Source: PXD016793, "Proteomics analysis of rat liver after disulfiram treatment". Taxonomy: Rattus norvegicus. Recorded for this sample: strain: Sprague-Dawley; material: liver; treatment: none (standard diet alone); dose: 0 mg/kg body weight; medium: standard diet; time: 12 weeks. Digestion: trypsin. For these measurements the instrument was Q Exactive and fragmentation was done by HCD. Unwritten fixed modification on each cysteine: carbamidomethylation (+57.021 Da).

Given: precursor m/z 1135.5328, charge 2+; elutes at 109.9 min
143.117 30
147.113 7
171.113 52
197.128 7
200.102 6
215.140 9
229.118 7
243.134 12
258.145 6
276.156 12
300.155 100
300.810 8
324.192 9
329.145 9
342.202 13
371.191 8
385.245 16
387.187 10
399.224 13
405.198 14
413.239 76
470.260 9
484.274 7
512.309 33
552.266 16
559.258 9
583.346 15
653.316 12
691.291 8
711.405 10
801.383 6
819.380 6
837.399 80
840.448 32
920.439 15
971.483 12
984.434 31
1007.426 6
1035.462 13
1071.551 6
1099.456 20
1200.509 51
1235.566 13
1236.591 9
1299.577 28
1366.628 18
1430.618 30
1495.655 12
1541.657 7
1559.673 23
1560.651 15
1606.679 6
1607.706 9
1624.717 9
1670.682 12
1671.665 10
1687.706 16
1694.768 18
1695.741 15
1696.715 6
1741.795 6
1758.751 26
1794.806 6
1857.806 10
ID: AVEIVAQEMVTDM[+15.9949]PSTFEEK
Estimated probability: 0.99
Alternatives: none in contention
Modified residues: oxidation on M13 | Elemental formula: C97H156N22O36S2 | Error: +0.7 ppm | Matched intensity: 84% | Residues the ladder does not order: A1-V2, P14-S15
Marked peaks: 143.117 -> a2, 147.113 -> y1, 171.113 -> b2, 200.102 -> int(AQ), 215.140 -> int(EI-28), 229.118 -> int(VE), 243.134 -> int(EI), 258.145 -> y2-18, 276.156 -> y2, 300.155 -> b3, 324.192 -> int(VEI-18), 329.145 -> int(AQE), 342.202 -> int(VEI), 385.245 -> a4, 387.187 -> y3-18, 405.198 -> y3, 413.239 -> b4, 512.309 -> b5, 552.266 -> y4, 583.346 -> b6, 653.316 -> y5, 691.291 -> int(PSTFEE), 711.405 -> b7, 819.380 -> y7-18, 837.399 -> y7, 840.448 -> b8, 920.439 -> y8-64, 971.483 -> b9, 984.434 -> y8, 1035.462 -> y9-64, 1099.456 -> y9, 1200.509 -> y10, 1299.577 -> y11, 1366.628 -> y12-64, 1430.618 -> y12, 1495.655 -> y13-64, 1541.657 -> y13-18, 1559.673 -> y13, 1670.682 -> y14-17, 1687.706 -> y14, 1694.768 -> y15-64, 1758.751 -> y15, 1857.806 -> y16